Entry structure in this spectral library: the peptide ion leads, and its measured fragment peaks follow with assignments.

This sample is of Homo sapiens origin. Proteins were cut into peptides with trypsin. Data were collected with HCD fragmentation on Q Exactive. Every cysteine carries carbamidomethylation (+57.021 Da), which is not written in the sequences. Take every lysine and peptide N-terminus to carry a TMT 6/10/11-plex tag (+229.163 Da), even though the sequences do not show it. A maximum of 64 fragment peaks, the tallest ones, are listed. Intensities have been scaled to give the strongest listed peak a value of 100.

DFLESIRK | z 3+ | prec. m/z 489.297
{120.081, 19} immonium F
{158.092, 5}
{173.128, 13} int SI-CO
{175.119, 12}
{186.153, 5}
{188.160, 9}
{201.123, 5} int SI
{230.170, 100} intact tag
{233.164, 5} int FL-CO
{237.168, 4}
{248.181, 14}
{261.160, 4} int FL
{263.103, 2}
{273.212, 9}
{288.203, 3}
{313.243, 3}
{314.721, 3} y3-NH3^2
{323.234, 6} y3^2
{345.197, 40} b1
{357.225, 5} int SIR
{366.750, 42} y4^2
{375.235, 6}
{376.275, 51} y1
{464.270, 19} a2
{483.293, 2} parent-H2O^3
{492.265, 58} b2
{515.350, 35} y2-NH3
{545.806, 8} b7^2
{554.813, 78}
{561.348, 40} y7^2
{574.366, 4}
{575.365, 5}
{577.352, 12} a3
{605.349, 47} b3
{618.862, 14}
{628.434, 12} y3-NH3
{645.868, 9}
{647.871, 6}
{654.379, 28}
{654.879, 62}
{656.383, 50}
{686.390, 3}
{706.397, 10} a4
{715.466, 26} y4-NH3
{734.391, 41} b4
{764.430, 10}
{793.432, 5} a5
{803.414, 14} b5-H2O
{821.423, 24} b5
{826.498, 2}
{844.509, 12} y5-NH3
{916.496, 2} b6-H2O
{951.488, 9}
{954.504, 7}
{963.562, 4}
{964.562, 9}
{966.568, 5}
{967.573, 7}
{1133.598, 4}
{1140.616, 2}
{1149.629, 12}
{1151.620, 16}
{1155.644, 8}
{1157.643, 10}
Certainty: 0.99

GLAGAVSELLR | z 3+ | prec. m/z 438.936
{143.118, 2}
{154.050, 3}
{156.113, 4}
{158.092, 6} y1-NH3
{171.076, 3}
{175.119, 29} y1
{187.108, 2} int VS
{189.087, 9} int SE-CO
{199.072, 1} int SE-H2O
{199.181, 4} int LL-CO
{215.139, 2} int EL-CO
{217.082, 18} int SE
{227.176, 3} int LL
{230.170, 5} intact tag
{243.134, 2} int EL
{259.197, 3} a1
{271.177, 11} y2-NH3
{287.192, 12} b1
{288.203, 9} y2
{298.140, 2}
{312.155, 1} int SEL-H2O
{330.166, 12} int SEL
{372.281, 14} a2
{384.260, 5} y3-NH3
{400.276, 25} b2
{401.287, 25} y3
{443.318, 7} a3
{470.308, 1}
{471.313, 29} b3
{500.339, 6} a4
{512.319, 3} y4-H2O
{527.331, 3}
{528.335, 100} b4
{530.330, 15} y4
{555.380, 1}
{570.376, 1}
{571.377, 39} a5
{587.353, 1}
{598.368, 3}
{599.372, 59} b5
{617.362, 66} y5
{627.345, 1}
{670.443, 2} a6
{698.437, 3} b6
{716.430, 10} y6
{767.464, 1} b7-H2O
{844.487, 2} y8
Certainty: 0.99

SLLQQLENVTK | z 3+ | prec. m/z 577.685
{120.081, 10}
{136.076, 4}
{159.092, 3}
{175.119, 6}
{186.124, 5}
{197.129, 6}
{214.155, 3} int LQ-CO
{215.139, 4} int LE-CO
{225.124, 3} int LE-H2O
{226.083, 5} int EN-H2O
{230.170, 38} intact tag
{239.114, 4}
{240.098, 8}
{242.150, 6} int LQ
{243.134, 5} int LE
{244.093, 4} int EN
{248.181, 10}
{257.124, 6} int QQ
{272.189, 7}
{280.129, 3}
{308.161, 4}
{317.202, 14} b1
{325.187, 3}
{336.218, 11}
{353.183, 4}
{365.238, 5}
{376.276, 38} y1
{400.247, 7}
{402.291, 9} a2
{430.286, 77} b2
{433.299, 4}
{447.312, 4}
{456.789, 3}
{459.313, 4} y2-H2O
{476.322, 3}
{477.324, 100} y2
{489.269, 3}
{508.260, 4}
{508.297, 6}
{514.318, 3}
{515.302, 5}
{515.376, 7} a3
{522.847, 5}
{542.365, 5}
{543.371, 95} b3
{546.327, 5}
{560.397, 14}
{586.376, 3}
{627.403, 3}
{643.435, 11} a4
{671.429, 64} b4
{673.411, 5} y4-NH3
{688.457, 12}
{690.435, 26} y4
{771.494, 8} a5
{782.458, 5} b5-NH3
{787.455, 3}
{799.488, 53} b5
{801.466, 6} y5-H2O
{802.452, 7} y5-NH3
{819.478, 15} y5
{830.445, 3}
{912.570, 6} b6
{1041.609, 6} b7
Certainty: 0.99